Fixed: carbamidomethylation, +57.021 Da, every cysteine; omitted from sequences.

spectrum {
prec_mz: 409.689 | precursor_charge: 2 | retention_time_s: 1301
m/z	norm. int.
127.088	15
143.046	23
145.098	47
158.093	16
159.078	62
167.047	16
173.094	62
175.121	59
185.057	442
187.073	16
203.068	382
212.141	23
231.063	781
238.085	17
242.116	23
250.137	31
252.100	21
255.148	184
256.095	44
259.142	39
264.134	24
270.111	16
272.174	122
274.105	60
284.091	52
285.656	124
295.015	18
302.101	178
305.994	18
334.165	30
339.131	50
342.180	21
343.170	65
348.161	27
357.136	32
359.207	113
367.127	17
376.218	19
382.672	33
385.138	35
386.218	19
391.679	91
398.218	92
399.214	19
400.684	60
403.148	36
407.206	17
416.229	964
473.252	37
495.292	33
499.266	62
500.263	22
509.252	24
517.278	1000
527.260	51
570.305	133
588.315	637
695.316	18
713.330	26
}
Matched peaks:
ion	m/z
y1	175.121
y2	272.174
y3	359.207
y4	416.229
y5	517.278
y5^2	259.142
y6	588.315
b2	231.063
b3	302.101
b4	403.148
y1-NH3	158.093
y2-NH3	255.148
y3-NH3	342.180
y4-H2O	398.218
y5-H2O	499.266
y5-H2O^2	250.137
y6-H2O	570.305
y6-H2O^2	285.656
y7-H2O^2	343.170
b3-H2O	284.091
b4-H2O	385.138
a2	203.068
a3	274.105
p-H2O^2	400.684
internal AT-CO	145.098
internal TG	159.078
internal AT	173.094
internal DA	187.073
internal GSP	242.116
Leading candidate: DDATGSPR
Confidence in the match: confident
Theoretical neutral mass: 817.3566 Da | Observed mass: 817.363 Da | Order not shown by the fragments: none

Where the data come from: The sample comes from Homo sapiens. The digesting enzyme was trypsin. Fragment ions were generated by HCD.